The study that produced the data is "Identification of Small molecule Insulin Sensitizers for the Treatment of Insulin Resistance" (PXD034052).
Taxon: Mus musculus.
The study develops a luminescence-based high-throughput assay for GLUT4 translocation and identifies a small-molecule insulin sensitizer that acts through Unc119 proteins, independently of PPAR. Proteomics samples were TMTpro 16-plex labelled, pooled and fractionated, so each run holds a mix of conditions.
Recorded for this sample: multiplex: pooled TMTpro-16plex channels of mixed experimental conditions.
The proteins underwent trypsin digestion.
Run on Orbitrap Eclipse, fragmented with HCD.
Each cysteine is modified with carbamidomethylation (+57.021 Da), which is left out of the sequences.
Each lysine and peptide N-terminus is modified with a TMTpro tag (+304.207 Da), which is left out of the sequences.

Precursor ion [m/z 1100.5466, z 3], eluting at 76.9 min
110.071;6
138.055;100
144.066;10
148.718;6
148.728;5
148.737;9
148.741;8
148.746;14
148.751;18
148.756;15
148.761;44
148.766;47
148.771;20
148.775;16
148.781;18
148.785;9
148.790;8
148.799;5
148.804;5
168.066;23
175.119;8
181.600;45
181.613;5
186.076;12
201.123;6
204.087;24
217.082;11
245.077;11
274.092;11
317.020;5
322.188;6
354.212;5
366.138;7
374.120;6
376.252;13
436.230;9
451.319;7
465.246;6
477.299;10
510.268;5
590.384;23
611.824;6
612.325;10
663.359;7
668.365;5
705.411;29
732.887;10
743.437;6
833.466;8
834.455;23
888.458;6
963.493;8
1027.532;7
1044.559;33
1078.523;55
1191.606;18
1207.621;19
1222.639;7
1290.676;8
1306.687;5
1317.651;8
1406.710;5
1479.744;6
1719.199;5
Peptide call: ATLDEEDLVDSLSEGDVYPNGLQVNFR
Conf.: near certain, 99%
Modifications: only the fixed ones
Bonds covered: 17 of 26
From protein: Endothelin-converting enzyme 1 (Ece1, Q4PZA2)
Protein positions: 23-49
Precursor neutral mass: 3298.618 Da
Residues the ladder does not order: D10-D16, P19-N20, G21-L22, Q23-V24
What each peak is:
* 175.119 = y1
* 322.188 = y2
* 374.120 = internal-DEE
* 376.252 = b1
* 436.230 = y3
* 477.299 = b2
* 510.268 = internal-PNGLQ
* 590.384 = b3
* 663.359 = y5
* 705.411 = b4
* 833.466 = y7
* 834.455 = b5
* 963.493 = b6
* 1027.532 = y9-NH3
* 1044.559 = y9
* 1078.523 = b7
* 1191.606 = b8
* 1207.621 = y10
* 1290.676 = b9
* 1306.687 = y11